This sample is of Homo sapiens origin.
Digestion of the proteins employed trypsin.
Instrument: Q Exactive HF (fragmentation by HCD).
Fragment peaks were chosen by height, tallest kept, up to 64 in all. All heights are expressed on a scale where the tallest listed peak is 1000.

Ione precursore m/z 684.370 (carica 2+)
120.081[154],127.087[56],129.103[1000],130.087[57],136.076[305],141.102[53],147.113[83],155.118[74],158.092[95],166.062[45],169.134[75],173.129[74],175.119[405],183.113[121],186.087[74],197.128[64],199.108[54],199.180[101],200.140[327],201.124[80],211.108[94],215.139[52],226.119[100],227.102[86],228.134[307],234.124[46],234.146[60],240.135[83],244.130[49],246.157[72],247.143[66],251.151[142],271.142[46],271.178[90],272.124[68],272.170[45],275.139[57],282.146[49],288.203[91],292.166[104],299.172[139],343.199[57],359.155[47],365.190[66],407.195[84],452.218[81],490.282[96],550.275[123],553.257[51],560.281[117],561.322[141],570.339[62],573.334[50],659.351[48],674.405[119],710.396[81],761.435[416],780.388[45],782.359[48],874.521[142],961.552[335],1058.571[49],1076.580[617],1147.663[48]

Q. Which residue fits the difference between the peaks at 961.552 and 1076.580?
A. With a residue mass of 115.027, aspartate (D) matches the gap of 115.028.

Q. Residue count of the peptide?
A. Number of residues: 12.

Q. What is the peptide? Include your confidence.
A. YKDSLSLAAMIR
How sure: near certain, 99%

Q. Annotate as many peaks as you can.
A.
175.12 → y1
288.20 → y2
490.28 → y4
561.32 → y5
674.41 → y6
761.44 → y7
874.52 → y8
961.55 → y9
1076.58 → y10
292.17 → b2
407.20 → b3
158.09 → y1-NH3
271.18 → y2-NH3
1058.57 → y10-H2O
275.14 → b2-NH3
343.20 → int(SLAA)
136.08 → Y immonium

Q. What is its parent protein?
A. Ubinuclein-2 (UBN2, Q6ZU65), residues 318 to 329.

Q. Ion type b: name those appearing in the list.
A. b2 and b3.

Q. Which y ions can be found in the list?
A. y1, y2, y4, y5, y6, y7, y8, y9 and y10.